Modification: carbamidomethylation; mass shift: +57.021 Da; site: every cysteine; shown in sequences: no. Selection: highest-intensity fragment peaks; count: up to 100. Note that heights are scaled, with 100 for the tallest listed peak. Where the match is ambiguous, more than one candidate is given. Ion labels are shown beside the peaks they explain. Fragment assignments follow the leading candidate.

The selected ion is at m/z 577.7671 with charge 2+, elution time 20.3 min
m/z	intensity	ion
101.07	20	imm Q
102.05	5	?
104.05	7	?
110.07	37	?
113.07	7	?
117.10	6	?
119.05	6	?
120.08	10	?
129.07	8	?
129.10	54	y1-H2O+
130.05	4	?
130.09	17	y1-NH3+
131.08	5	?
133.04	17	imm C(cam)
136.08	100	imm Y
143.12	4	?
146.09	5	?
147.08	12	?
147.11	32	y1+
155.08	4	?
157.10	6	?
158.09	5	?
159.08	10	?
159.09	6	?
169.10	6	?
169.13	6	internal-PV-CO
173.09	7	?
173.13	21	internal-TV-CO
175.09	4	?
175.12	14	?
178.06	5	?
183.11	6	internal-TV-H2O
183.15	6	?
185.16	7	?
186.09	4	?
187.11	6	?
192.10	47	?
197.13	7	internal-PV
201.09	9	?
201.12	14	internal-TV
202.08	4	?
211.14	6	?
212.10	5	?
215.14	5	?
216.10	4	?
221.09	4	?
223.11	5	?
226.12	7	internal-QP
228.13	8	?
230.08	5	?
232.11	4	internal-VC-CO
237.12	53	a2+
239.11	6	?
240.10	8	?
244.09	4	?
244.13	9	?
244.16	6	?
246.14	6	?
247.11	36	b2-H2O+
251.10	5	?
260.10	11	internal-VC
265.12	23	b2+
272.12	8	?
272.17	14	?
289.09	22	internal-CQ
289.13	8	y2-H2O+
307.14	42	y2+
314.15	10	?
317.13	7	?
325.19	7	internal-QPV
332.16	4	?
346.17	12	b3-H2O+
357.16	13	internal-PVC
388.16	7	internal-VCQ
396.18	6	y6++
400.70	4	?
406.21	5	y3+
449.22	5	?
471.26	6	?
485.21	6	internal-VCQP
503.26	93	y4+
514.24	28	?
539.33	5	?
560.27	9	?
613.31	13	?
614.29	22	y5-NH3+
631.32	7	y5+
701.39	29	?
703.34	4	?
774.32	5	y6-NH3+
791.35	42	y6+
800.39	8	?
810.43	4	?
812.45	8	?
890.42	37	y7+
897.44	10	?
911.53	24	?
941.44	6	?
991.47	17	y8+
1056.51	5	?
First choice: YTVCQPVCK 0.99
Formula: C49H79N13O15S2 | Theoretical neutral mass: 1153.5260 Da | Order taken from the database: none

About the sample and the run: Species of origin: Actinia fragacea. Experimental condition: extract: SDT buffer protein extract, trypsin digest. Digestion was done with trypsin. Spectra from Q Exactive HF, fragmentation method HCD.